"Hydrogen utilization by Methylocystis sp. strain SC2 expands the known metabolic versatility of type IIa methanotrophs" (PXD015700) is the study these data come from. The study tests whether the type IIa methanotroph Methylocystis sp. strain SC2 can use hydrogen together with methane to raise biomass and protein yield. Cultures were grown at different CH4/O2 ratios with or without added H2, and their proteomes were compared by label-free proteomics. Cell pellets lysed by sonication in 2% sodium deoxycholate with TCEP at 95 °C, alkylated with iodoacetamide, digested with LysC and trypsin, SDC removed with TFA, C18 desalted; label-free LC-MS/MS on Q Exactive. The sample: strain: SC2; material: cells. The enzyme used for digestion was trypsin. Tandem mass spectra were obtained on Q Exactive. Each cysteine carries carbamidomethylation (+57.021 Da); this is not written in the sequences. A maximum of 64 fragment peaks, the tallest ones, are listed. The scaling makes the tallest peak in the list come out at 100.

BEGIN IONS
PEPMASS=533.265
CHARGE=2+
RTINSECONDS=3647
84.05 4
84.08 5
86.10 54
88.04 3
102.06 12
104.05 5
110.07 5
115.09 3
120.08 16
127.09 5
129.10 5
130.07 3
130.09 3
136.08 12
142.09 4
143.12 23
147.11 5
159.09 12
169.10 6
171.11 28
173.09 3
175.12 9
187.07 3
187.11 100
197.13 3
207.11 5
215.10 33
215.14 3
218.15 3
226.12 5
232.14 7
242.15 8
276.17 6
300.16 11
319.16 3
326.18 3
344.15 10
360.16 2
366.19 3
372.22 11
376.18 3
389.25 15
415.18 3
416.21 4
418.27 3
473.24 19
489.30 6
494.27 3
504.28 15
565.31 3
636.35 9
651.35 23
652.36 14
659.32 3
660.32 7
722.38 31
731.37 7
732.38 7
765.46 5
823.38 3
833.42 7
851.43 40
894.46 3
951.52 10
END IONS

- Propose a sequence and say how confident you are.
  DVEAFDLTR (0.99)

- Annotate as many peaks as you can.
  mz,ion
84.05,immonium E-H2O
86.10,immonium L/I
88.04,a(1)
102.06,immonium E
120.08,immonium F
175.12,y(1)
187.11,a(2)
197.13,int LT-H2O
215.10,b(2)
215.14,int LT
276.17,y(2)
300.16,int VEA
326.18,y(5) 2+
344.15,b(3)
372.22,y(3)-NH3
389.25,y(3)
415.18,b(4)
504.28,y(4)
651.35,y(5)
722.38,y(6)
833.42,y(7)-H2O
851.43,y(7)
Apparently also in the isolation window: GLAYWPGDGK [z=2] - y(1) 147.11, b(2) 171.11, b(3) 242.15, y(3) 319.16, y(4) 376.18, y(5) 473.24, y(6) 659.32